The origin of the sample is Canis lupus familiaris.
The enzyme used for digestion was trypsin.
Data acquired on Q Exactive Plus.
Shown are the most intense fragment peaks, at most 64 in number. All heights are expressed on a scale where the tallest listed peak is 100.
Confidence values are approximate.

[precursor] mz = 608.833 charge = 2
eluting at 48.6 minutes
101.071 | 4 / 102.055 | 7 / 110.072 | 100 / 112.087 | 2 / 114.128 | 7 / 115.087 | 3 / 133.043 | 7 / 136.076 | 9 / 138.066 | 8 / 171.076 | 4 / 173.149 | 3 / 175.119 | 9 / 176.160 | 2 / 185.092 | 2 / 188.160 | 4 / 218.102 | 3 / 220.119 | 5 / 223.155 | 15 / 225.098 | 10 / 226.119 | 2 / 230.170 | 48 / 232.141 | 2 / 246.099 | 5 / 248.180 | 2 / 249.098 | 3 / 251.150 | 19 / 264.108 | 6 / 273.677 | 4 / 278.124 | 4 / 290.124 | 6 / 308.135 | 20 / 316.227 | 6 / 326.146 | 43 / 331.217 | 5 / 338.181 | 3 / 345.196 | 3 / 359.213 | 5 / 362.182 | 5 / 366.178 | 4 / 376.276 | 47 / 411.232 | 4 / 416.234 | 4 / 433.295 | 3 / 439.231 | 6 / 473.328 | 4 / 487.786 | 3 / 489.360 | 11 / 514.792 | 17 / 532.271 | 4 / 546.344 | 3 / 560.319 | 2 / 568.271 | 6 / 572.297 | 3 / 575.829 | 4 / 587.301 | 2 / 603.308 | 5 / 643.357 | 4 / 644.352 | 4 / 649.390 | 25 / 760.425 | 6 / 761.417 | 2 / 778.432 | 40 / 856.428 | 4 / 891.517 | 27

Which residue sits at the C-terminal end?
Residue: lysine (K).

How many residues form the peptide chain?
A total of 8 residues.

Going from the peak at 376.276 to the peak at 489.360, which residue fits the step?
The step is 113.084; leucine or isoleucine (L/I) has residue mass 113.084 and matches it.

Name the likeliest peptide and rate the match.
TSHLEC(cam)IK(tmt)
P(correct): 99%

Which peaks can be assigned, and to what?
102.055 = imm E, 110.072 = imm H, 133.043 = imm C(cam), 171.076 = b2-H2O, 220.119 = b4^2, 223.155 = int. HL-CO, 225.098 = int. SH, 230.170 = intact tag, 251.150 = int. HL, 308.135 = b3-H2O, 326.146 = b3, 338.181 = int. SHL, 376.276 = y1, 411.232 = a4, 439.231 = b4, 489.360 = y2, 514.792 = y6^2, 568.271 = b5, 649.390 = y3, 760.425 = y4-H2O, 778.432 = y4, 891.517 = y5

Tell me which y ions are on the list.
y1, y2, y3, y4, y5 and y6.

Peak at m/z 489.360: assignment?
You are looking at y2 at m/z 489.360, which corresponds to the last 2 residues (IK), charge 1+.